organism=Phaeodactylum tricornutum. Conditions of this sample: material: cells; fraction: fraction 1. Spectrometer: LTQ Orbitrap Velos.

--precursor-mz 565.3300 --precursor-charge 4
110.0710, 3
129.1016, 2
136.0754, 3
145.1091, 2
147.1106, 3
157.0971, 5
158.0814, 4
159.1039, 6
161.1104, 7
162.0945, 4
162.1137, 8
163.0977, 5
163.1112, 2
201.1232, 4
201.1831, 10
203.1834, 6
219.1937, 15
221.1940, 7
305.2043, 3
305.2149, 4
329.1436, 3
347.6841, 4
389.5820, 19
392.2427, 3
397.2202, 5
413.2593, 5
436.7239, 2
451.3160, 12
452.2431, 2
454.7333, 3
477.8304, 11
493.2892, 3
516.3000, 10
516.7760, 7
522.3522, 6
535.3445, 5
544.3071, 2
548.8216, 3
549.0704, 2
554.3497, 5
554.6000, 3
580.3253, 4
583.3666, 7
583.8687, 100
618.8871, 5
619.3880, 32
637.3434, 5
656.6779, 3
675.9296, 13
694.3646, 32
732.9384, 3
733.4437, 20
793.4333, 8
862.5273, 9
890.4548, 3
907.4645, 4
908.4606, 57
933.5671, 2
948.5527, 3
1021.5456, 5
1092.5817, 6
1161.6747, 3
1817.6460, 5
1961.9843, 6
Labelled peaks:
y1	451.3160
y2	522.3522
y3++	477.8304
y4++	535.3445
y5++	583.8687
y5+++	389.5820
y6++	619.3880
y6+++	413.2593
y7++	675.9296
y8++	733.4437
b1	392.2427
b2	493.2892
b3	580.3253
b4	637.3434
b5	694.3646
b6	793.4333
b7	908.4606
b8	1021.5456
b9	1092.5817
b7-H2O	890.4548
int GV-CO	129.1016
int GV	157.0971
int GGVD	329.1436
cleaved tag	305.2149
Call: [+304.2054]-STSGGVDIAPDK[+304.2054]AK[+304.2054] [0.99]
PTMs: an iTRAQ 8-plex tag on the N-terminus, an iTRAQ 8-plex tag on K12 and an iTRAQ 8-plex tag on K14
Formula: C77[13C]21H168N25[15N]3O31
Calculated mass: 2257.3046 Da
Mass error: -6.1 ppm
Share of listed intensity explained: 66%
Observed mass: 2257.291 Da
Residues whose order the peaks leave open: none